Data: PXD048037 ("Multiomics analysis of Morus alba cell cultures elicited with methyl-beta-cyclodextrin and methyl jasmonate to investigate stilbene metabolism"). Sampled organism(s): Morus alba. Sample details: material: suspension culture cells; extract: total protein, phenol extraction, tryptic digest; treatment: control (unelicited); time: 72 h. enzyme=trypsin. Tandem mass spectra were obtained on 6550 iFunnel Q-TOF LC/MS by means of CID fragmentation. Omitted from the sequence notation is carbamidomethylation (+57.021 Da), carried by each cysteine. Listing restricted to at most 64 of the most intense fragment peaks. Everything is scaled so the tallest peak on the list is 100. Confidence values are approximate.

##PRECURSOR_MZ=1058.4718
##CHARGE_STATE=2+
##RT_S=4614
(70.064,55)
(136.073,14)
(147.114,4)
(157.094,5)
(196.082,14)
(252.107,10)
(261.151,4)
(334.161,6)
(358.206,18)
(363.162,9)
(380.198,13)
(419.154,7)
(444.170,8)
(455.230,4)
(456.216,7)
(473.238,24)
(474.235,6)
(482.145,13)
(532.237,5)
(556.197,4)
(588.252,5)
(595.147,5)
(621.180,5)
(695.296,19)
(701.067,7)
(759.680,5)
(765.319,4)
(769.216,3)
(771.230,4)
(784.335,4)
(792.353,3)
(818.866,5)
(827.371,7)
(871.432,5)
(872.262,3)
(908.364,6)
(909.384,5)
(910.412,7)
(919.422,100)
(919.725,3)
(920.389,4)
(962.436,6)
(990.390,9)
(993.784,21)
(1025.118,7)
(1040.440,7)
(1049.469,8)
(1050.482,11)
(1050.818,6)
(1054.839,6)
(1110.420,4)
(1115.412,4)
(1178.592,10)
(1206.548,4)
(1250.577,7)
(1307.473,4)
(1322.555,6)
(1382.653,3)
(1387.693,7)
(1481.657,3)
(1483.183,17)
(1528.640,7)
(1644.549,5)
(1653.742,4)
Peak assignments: no assignments
Proposed sequence: unidentified
Measured neutral mass: 2114.929 Da